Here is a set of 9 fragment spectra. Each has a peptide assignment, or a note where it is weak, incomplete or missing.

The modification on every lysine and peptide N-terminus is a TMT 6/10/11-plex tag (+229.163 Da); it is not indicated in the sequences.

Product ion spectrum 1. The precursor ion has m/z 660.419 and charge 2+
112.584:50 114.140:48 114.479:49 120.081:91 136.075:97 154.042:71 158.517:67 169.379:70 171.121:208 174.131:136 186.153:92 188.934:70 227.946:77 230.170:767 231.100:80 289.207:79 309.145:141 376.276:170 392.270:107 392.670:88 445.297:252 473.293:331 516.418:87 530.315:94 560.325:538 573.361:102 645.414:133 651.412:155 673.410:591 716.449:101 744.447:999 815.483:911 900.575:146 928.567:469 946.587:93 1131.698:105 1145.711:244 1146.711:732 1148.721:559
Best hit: no peptide assigned

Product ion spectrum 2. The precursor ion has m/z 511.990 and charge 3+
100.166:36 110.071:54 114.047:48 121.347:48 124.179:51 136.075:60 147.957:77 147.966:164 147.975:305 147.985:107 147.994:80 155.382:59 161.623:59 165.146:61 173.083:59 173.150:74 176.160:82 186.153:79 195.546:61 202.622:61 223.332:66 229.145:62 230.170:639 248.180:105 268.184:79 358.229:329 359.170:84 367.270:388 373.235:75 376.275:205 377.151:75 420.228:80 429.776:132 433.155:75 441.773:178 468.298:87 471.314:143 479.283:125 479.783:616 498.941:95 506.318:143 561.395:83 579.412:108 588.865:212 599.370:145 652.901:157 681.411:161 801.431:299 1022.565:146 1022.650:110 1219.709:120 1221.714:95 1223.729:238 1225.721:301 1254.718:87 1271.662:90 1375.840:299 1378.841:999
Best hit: QLQSDKK - favoured
Peak labels:
mz,ion
230.17,whole tag
358.23,b1
367.27,y2^2+
376.28,y1
468.30,y4^2+
471.31,b2
506.32,p-17^3+
588.87,y6^2+
599.37,b3
801.43,b5

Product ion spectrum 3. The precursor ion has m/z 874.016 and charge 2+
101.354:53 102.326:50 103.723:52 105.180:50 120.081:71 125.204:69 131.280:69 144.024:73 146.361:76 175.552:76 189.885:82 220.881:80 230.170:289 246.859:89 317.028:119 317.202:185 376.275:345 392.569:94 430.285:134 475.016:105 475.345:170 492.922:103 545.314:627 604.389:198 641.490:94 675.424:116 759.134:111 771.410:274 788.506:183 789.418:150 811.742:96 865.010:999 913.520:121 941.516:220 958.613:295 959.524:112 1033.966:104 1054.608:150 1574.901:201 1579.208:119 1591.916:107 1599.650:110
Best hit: unknown

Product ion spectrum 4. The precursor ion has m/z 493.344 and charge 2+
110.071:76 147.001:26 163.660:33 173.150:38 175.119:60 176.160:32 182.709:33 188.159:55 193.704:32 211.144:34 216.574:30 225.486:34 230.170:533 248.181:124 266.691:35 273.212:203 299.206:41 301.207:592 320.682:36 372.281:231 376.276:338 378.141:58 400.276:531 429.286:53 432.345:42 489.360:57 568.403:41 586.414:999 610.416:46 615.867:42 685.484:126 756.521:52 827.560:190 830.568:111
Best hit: unassigned

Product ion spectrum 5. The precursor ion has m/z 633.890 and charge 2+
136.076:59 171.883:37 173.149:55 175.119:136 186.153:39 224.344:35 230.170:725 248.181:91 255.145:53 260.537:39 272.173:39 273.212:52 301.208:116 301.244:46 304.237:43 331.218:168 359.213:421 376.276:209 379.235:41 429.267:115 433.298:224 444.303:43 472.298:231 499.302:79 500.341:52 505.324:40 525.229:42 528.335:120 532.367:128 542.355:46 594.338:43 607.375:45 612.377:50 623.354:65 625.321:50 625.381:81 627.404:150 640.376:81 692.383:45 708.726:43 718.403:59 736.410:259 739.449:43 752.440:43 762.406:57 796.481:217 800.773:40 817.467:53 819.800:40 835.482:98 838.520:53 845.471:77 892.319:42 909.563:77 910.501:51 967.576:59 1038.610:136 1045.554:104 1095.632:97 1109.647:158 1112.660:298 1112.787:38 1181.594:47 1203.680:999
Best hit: AQVVPPALSR - favoured
Peak labels:
mz,ion
175.12,y1
230.17,whole tag
273.21,a1
301.21,b1
429.27,b2
500.34,a3
528.34,b3
623.35,y6-17
625.38,p-17^2+
627.40,b4
640.38,y6
739.45,y7
838.52,y8

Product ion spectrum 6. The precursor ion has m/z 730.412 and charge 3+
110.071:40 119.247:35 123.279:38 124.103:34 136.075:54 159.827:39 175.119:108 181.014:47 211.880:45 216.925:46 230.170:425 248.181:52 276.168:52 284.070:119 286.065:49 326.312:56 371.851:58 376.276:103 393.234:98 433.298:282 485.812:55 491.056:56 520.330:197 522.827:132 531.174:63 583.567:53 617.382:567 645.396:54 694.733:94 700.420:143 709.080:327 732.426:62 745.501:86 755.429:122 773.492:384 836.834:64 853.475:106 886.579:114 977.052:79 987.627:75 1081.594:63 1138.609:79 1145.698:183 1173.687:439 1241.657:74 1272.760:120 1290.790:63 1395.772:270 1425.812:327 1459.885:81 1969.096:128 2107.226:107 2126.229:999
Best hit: no peptide assigned

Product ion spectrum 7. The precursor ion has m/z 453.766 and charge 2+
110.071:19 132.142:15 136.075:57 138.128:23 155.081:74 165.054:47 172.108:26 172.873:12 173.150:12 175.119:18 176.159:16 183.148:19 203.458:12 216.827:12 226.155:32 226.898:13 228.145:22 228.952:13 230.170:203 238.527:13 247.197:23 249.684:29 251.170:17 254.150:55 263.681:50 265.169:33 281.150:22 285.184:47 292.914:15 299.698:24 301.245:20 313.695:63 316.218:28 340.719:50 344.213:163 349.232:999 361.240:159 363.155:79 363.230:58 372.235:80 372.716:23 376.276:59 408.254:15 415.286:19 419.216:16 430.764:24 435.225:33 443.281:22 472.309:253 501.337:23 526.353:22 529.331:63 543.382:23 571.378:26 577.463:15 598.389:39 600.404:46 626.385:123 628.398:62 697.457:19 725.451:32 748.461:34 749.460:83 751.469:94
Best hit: unknown

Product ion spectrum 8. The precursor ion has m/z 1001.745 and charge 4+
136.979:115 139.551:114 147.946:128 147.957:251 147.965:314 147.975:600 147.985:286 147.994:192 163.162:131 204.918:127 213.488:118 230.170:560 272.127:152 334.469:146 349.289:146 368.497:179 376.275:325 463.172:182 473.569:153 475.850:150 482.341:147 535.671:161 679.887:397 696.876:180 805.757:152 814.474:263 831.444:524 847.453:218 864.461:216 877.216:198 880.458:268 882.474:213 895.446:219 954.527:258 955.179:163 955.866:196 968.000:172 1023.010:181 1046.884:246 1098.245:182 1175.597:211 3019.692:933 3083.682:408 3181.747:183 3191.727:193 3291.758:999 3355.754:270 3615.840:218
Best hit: no peptide assigned

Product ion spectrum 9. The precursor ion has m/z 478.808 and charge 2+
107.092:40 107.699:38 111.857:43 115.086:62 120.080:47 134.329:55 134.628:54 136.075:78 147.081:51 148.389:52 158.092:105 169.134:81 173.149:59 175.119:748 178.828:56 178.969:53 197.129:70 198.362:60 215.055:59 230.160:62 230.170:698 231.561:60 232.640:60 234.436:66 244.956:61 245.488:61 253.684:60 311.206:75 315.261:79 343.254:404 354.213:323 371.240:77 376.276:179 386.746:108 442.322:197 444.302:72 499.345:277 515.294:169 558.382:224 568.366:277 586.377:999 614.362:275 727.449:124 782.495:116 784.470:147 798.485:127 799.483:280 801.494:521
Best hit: LVGSPVR - uncertain
Peak labels:
mz,ion
158.09,y1-17
169.13,internal PV-28
175.12,y1
197.13,internal PV
230.17,whole tag
315.26,a1
343.25,b1
354.21,y3-17
371.24,y3
442.32,b2
499.35,b3
515.29,y5
558.38,a4
568.37,b4-18
586.38,b4
614.36,y6
782.50,b6

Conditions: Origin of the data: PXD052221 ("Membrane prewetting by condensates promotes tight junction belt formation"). Organism: Canis lupus familiaris. The protease here was trypsin. For these measurements the instrument was Orbitrap Fusion Lumos.